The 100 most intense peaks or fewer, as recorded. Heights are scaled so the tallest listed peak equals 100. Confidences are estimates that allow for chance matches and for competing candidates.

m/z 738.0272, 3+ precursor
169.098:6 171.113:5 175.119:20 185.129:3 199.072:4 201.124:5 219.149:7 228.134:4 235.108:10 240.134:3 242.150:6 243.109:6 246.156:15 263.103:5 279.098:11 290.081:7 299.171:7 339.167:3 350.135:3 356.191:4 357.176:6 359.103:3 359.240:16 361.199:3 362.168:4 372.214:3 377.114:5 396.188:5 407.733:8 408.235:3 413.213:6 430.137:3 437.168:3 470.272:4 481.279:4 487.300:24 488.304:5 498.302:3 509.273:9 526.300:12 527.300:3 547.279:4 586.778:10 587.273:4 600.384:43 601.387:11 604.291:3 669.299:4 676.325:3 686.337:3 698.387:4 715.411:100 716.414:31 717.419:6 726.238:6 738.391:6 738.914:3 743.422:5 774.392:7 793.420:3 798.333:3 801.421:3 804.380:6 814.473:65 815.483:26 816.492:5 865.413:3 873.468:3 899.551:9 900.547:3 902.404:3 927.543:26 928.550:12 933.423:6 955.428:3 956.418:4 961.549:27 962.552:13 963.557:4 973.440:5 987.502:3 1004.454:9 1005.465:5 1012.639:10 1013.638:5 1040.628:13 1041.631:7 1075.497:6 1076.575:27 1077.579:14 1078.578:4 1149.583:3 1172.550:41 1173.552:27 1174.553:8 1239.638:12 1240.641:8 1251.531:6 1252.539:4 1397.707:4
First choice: GIQNLC(cam)ESAYDFVDLQIAR - 99%
Mods: carbamidomethylation on C6
Precursor error: -1.5 ppm
Intensity explained: 67%
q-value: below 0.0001
Neutral mass: 2211.060 Da
Order taken from the database: G1-I2, C6-E7
Peak assignments: y1 (175.119), y2 (246.156), y3 (359.240), y4 (487.300), y5 (600.384), y6 (715.411), y7 (814.473), y8 (961.549), y8²⁺ (481.279), y9 (1076.575), y10 (1239.638), y12 (1397.707), b2 (171.113), b3 (299.171), b4 (413.213), b5 (526.300), b8 (902.404), b9 (973.440), b11 (1251.531), y4-NH3 (470.272), y6-NH3 (698.387), b4-NH3 (396.188), b5-NH3 (509.273), b6-NH3 (669.299), b9-H2O (955.428), b9-NH3 (956.418), a5 (498.302), int. IA (185.129), int. NL (228.134), int. AY (235.108), int. IQ (242.150), int. QN (243.109), int. DF (263.103), int. YD (279.098), int. C(cam)E (290.081), int. AYD (350.135), int. IQN (356.191), int. DLQ (357.176), int. C(cam)ES-H2O (359.103), int. DFV (362.168), int. C(cam)ES (377.114), int. SAYD (437.168), y4 iso1 (488.304), b5 iso1 (527.300), y5 iso1 (601.387), y6 iso1 (716.414), y6 iso2 (717.419), y7 iso1 (815.483), y7 iso2 (816.492), y8 iso1 (962.552), y8 iso2 (963.557), y9 iso1 (1077.579), y9 iso2 (1078.578), y10 iso1 (1240.641), b11 iso1 (1252.539)
Probable second peptide in the scan: RPFGTLAALLPAAEQEWWR, charge 3, m/z 738.06; its peaks: y2 (361.199), y3 (547.279), y4 (676.325), b7 (743.422), y5 (804.380), b9 (927.543), y6 (933.423), y7 (1004.454), b10 (1040.628), y8 (1075.497), y9 (1172.550)

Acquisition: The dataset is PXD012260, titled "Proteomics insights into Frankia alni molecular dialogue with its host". Biological source: Frankia alni ACN14a. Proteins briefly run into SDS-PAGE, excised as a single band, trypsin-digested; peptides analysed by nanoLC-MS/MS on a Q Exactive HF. Sample conditions: strain: ACN14a. Digestion was done with trypsin.